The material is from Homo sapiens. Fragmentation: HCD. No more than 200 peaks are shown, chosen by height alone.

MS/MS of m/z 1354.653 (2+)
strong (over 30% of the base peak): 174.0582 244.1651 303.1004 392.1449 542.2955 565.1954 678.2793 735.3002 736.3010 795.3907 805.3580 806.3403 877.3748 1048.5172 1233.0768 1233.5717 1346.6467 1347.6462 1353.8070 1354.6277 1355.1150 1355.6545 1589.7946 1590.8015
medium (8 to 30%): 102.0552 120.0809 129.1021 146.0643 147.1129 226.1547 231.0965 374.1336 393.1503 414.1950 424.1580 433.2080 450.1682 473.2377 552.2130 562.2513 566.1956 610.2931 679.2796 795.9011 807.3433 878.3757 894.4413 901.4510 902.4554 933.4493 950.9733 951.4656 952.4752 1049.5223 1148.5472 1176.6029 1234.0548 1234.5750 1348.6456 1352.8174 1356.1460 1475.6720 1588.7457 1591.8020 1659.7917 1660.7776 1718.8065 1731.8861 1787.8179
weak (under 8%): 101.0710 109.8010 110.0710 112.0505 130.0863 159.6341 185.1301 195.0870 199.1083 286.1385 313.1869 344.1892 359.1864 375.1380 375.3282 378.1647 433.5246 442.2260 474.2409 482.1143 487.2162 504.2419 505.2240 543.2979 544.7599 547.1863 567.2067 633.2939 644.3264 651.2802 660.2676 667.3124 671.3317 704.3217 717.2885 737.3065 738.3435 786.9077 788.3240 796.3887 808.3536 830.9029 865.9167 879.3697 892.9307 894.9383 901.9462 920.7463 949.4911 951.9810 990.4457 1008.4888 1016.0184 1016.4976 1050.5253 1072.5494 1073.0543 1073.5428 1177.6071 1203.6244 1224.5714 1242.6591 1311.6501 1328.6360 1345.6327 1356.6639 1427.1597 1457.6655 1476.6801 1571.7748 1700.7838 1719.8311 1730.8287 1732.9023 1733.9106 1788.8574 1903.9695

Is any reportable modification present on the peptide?
Yes, it bears acetylation on the N-terminus.

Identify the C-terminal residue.
Lysine, written K.

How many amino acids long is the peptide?
Its length is 27 residues.

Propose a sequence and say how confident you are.
(+42.01)-MEFDLGAALEPTSQKPGVGAGHGGDPK (firm)

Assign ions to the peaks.
147.1129 [y1 +K] | 244.1651 [y2 +P] | 359.1864 [y3 +D] | 473.2377 [y5 +GG] | 610.2931 [y6 +H] | 667.3124 [y7 +G] | 738.3435 [y8 +A] | 894.4413 [y10 +VG] | 1048.5172 [y12 +PG] | 1176.6029 [y13 +K] | 1589.7946 [y17] | 795.3907 [y17(2+)] | 1016.0184 [y22(2+)] | 1072.5494 [y23(2+) +L] | 1203.6244 [y25(2+) +FD] | 174.0582 [b1 +(+42.01)-M] | 303.1004 [b2 +E] | 450.1682 [b3 +F] | 565.1954 [b4 +D] | 678.2793 [b5 +L] | 735.3002 [b6 +G] | 806.3403 [b7 +A] | 877.3748 [b8 +A] | 990.4457 [b9 +L] | 830.9029 [b15(2+)] | 1233.0768 [b25(2+)] | 129.1021 [y1-18] | 130.0863 [y1-17] | 226.1547 [y2-18] | 933.4493 [y11-18] | 644.3264 [y14-17(2+)] | 1571.7748 [y17-18] | 547.1863 [b4-18] | 660.2676 [b5-18] | 717.2885 [b6-18] | 788.3240 [b7-18] | 1224.5714 [b25-17(2+)] | 146.0643 [a1] | 1345.6327 [precursor-18(2+)] | 185.1301 [AL internal] | 195.0870 [GH internal] | 199.1083 [PT internal] | 286.1385 [DLG internal] | 313.1869 [LGAA internal] | 344.1892 [SQK internal] | 374.1336 [EFD-18 internal] | 392.1449 [EFD internal] | 414.1950 [PTSQ internal] | 433.2080 [FDLG internal] | 542.2955 [PTSQK internal] | 101.0710 [imm Q] | 102.0552 [imm E] | 110.0710 [imm H] | 120.0809 [imm F] | 375.1380 [EFD-18 internal 13C] | 393.1503 [EFD internal 13C] | 474.2409 [y5 13C] | 543.2979 [PTSQK internal 13C] | 566.1956 [b4 13C] | 679.2796 [b5 13C] | 736.3010 [b6 13C] | 737.3065 [b6 13C2] | 807.3433 [b7 13C] | 808.3536 [b7 13C2] | 878.3757 [b8 13C] | 1049.5223 [y12 13C] | 1050.5253 [y12 13C2] | 1073.0543 [y23(2+) 13C] | 1177.6071 [y13 13C] | 1233.5717 [b25(2+) 13C] | 1590.8015 [y17 13C] | 1591.8020 [y17 13C2]

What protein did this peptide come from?
Immortalization up-regulated protein (IMUP, Q9GZP8), residues 1 to 27.

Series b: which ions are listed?
b1, b2, b3, b4, b5, b6, b7, b8, b9, b15 and b25.

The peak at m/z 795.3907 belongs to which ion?
At m/z 795.3907 the ion is y17(2+), which denotes the last 17 residues (PTSQKPGVGAGHGGDPK), charge 2+.

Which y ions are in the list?
y1, y2, y3, y5, y6, y7, y8, y10, y12, y13, y17, y22, y23 and y25.